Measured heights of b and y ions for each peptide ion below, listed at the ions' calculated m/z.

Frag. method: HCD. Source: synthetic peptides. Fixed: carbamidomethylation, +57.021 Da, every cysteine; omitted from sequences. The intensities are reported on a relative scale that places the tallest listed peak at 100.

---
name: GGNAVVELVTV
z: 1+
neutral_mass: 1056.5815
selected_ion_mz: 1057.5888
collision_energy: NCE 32
msms:
  219.134: 8  # y2+
  229.093: 29  # b3+
  300.130: 100  # b4+
  399.199: 77  # b5+
  498.267: 44  # b6+
  627.310: 40  # b7+
  740.394: 51  # b8+
  839.462: 7  # b9+

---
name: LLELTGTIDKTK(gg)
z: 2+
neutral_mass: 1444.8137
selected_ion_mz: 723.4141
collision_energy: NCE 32
msms:
  227.175: 99  # b2+
  261.156: 22  # y1+
  356.218: 86  # b3+
  362.203: 24  # y2+
  469.302: 12  # b4+
  489.267: 5  # y8++
  490.298: 34  # y3+
  570.350: 6  # b5+
  605.325: 47  # y4+
  718.409: 24  # y5+
  819.457: 32  # y6+
  876.479: 85  # y7+
  977.526: 100  # y8+
  1090.610: 43  # y9+
  1219.653: 29  # y10+

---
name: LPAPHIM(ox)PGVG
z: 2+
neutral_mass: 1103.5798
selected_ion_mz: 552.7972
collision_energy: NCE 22
msms:
  175.108: 5  # y2+
  211.144: 5  # b2+
  282.181: 5  # b3+
  329.182: 43  # y4+
  465.747: 39  # b9++
  476.217: 7  # y5+
  496.255: 30  # y10++
  515.281: 100  # b10++
  516.293: 3  # b5+
  629.377: 9  # b6+
  776.412: 48  # b7+
  823.413: 9  # y8+
  894.450: 9  # y9+
  930.487: 10  # b9+
  991.503: 5  # y10+

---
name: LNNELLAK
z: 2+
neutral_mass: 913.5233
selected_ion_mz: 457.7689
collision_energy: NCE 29
msms:
  147.113: 15  # y1+
  228.134: 22  # b2+
  401.227: 30  # y7++
  687.404: 79  # y6+
  697.388: 1  # b6+
  768.425: 3  # b7+
  801.446: 100  # y7+

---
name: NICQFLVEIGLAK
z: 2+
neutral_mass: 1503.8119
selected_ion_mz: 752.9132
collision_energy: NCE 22
msms:
  147.113: 4  # y1+
  218.150: 11  # y2+
  228.134: 37  # b2+
  331.234: 7  # y3+
  388.165: 22  # b3+
  388.255: 25  # y4+
  501.340: 11  # y5+
  516.224: 11  # b4+
  630.382: 30  # y6+
  639.350: 100  # y11++
  663.292: 17  # b5+
  695.892: 8  # y12++
  729.451: 28  # y7+
  776.376: 11  # b6+
  842.535: 28  # y8+
  875.444: 10  # b7+
  989.603: 30  # y9+
  1004.487: 5  # b8+
  1117.662: 24  # y10+
  1174.593: 3  # b10+
  1277.692: 50  # y11+
  1287.677: 2  # b11+
  1358.714: 1  # b12+

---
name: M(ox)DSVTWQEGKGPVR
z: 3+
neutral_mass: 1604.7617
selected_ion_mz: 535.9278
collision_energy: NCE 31
msms:
  175.119: 9  # y1+
  186.124: 5  # y3++
  263.070: 31  # b2+
  278.682: 2  # y5++
  307.193: 9  # y6++
  350.102: 9  # b3+
  371.240: 7  # y3+
  371.714: 4  # y7++
  428.262: 36  # y4+
  435.743: 13  # y8++
  528.783: 45  # y9++
  556.357: 5  # y5+
  579.307: 100  # y10++
  613.378: 30  # y6+
  628.841: 36  # y11++
  672.357: 56  # y12++
  729.870: 31  # y13++
  742.421: 34  # y7+
  870.479: 30  # y8+
  1056.558: 12  # y9+
  1157.606: 11  # y10+

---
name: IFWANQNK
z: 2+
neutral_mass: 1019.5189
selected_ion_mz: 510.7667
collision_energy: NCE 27
msms:
  147.113: 1  # y1+
  261.160: 34  # b2+
  389.214: 3  # y3+
  447.239: 4  # b3+
  454.225: 9  # y7++
  503.257: 14  # y4+
  518.276: 2  # b4+
  574.294: 35  # y5+
  760.378: 100  # b6+
  907.442: 20  # y7+

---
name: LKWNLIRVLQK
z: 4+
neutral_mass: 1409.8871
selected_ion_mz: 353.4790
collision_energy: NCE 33
msms:
  147.113: 100  # y1+
  242.186: 30  # b2+
  275.171: 21  # y2+
  322.216: 30  # y5++
  378.758: 79  # y6++
  388.255: 14  # y3+
  428.266: 44  # b3+
  433.275: 23  # y10+++
  435.300: 28  # y7++
  487.324: 16  # y4+
  492.322: 33  # y8++
  512.327: 26  # b8++
  542.309: 14  # b4+
  585.361: 28  # y9++
  643.425: 26  # y5+
  655.393: 7  # b5+
  756.509: 42  # y6+
  869.593: 33  # y7+
  983.636: 35  # y8+

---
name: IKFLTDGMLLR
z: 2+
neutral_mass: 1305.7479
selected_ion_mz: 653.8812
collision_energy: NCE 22
msms:
  175.119: 6  # y1+
  242.186: 46  # b2+
  288.203: 3  # y2+
  389.255: 16  # b3+
  401.287: 1  # y3+
  502.339: 9  # b4+
  532.328: 3  # y4+
  589.349: 18  # y5+
  597.339: 21  # y10++
  603.386: 5  # b5+
  704.376: 13  # y6+
  718.413: 11  # b6+
  805.424: 33  # y7+
  906.475: 1  # b8+
  918.508: 27  # y8+
  1065.576: 100  # y9+
  1132.643: 3  # b10+